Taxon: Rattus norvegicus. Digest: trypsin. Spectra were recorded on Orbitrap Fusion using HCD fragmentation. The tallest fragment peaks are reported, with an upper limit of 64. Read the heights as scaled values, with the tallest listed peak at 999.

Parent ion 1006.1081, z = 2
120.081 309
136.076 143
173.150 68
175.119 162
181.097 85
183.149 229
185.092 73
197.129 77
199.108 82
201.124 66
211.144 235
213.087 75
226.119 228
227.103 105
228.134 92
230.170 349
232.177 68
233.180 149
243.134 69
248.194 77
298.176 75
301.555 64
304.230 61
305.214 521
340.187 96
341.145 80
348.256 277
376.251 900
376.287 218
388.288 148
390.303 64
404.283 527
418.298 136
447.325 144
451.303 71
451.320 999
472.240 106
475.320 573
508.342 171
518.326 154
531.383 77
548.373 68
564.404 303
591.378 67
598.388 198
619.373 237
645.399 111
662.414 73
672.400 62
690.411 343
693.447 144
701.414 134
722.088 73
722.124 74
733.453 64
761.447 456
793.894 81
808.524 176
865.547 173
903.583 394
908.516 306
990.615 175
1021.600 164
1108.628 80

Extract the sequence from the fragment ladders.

The neutral mass is 2010.202 Da for the 2+ precursor at m/z 1006.1081.

y series (read from the C-terminus; start 19.018, water plus a proton):
y1 451.320: +432.302 = K(+304.21)
y2 564.404: +113.084 = L/I
y3 693.447: +129.043 = E
y5 903.583: +210.136 = a mass that would fit L/I + P
y6 990.615: +87.032 = S
From the final y ion to the full peptide (MH+): 1020.59 = a gap that this step does not resolve

Starting from a proton (1.007), the b series reads from the N-terminus:
b1 404.283: +403.276 = V with the terminal +304.21
b2 518.326: +114.043 = N
b3 619.373: +101.047 = T
b4 690.411: +71.038 = A
b5 761.447: +71.036 = A
b6 908.516: +147.069 = F
b7 1021.600: +113.084 = L/I
b8 1108.628: +87.028 = S

What the steps support is (+304.21)-VNTAAFLS<210.136>ELK(+304.21); they leave the rest open. I and L are not distinguished.

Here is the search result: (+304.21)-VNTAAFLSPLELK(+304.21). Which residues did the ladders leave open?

210.136 Da is PL, whose residues add up to 210.137.
The peptide's calculated mass is 2010.201 Da.

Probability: 99%
Annotated peaks: 120.081 is immonium F; 183.149 is int PL-CO; 185.092 is int SP; 201.124 is int LS; 211.144 is int PL; 243.134 is int LE; 298.176 is int LSP; 305.214 is cleaved tag; 340.187 is int PLE; 376.287 is a1; 404.283 is b1; 451.320 is y1; 518.326 is b2; 564.404 is y2; 591.378 is a3; 619.373 is b3; 662.414 is a4; 672.400 is b4-H2O; 690.411 is b4; 693.447 is y3; 733.453 is a5; 761.447 is b5; 903.583 is y5; 908.516 is b6; 990.615 is y6; 1021.600 is b7; 1108.628 is b8